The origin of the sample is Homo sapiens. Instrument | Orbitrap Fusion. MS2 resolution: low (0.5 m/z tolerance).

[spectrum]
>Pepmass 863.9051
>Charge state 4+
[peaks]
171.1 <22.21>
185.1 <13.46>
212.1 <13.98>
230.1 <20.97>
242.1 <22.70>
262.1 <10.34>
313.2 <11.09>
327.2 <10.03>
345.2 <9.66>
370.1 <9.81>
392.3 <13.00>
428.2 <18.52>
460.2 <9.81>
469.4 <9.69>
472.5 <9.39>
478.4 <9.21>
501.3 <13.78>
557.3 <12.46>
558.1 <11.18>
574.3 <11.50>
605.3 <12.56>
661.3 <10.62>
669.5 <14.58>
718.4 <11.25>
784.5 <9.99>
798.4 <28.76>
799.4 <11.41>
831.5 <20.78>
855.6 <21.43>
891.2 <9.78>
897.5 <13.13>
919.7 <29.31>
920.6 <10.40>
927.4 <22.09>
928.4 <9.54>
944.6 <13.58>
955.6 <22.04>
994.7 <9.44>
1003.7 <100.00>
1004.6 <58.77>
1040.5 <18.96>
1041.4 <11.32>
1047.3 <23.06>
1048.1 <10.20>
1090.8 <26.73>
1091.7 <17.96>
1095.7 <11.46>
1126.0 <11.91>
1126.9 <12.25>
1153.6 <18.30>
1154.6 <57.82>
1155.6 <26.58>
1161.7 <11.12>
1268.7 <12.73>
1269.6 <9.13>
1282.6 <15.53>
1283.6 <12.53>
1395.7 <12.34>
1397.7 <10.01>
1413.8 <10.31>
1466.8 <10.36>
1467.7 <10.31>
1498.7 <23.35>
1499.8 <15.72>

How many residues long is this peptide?
Its length is 37 residues.

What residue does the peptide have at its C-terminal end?
Arginine, R.

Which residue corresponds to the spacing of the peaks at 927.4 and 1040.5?
Peak-to-peak difference 113.1; matches leucine or isoleucine (L/I), residue mass 113.1.

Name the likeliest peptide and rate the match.
STAPSAAASASASAAASSPAGGGAEALELLEHC[Carbamidomethyl]GVC[Carbamidomethyl]R[Label:13C(6)15N(4)]
Confidence in the match: near certain

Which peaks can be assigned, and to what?
| m/z | ion |
|---|---|
| 1003.7 | y19 2+ |
| 919.7 | y17 2+ |
| 1090.8 | y21 2+ |
| 1047.3 | y20 2+ |
| 242.1 | b3-H2O |
| 171.1 | b2-H2O |
| 927.4 | y7 |
| 1040.5 | y8 |
| 1153.6 | y9 |
| 1282.6 | y10 |
| 669.5 | y19 3+ |
| 501.3 | y4 |
| 185.1 | y1 |
| 1283.6 | y10 M+1 |
| 1395.7 | y11 |
| 1126.0 | y22 2+ |
| 1041.4 | y8 M+1 |
| 1161.7 | y23 2+ |
| 661.3 | y5 |
| 1466.8 | y12 |
| 1467.7 | y12 M+1 |
| 327.2 | y2-H2O |
| 891.2 | y16 2+ |
| 345.2 | y2 |
| 928.4 | y7 M+1 |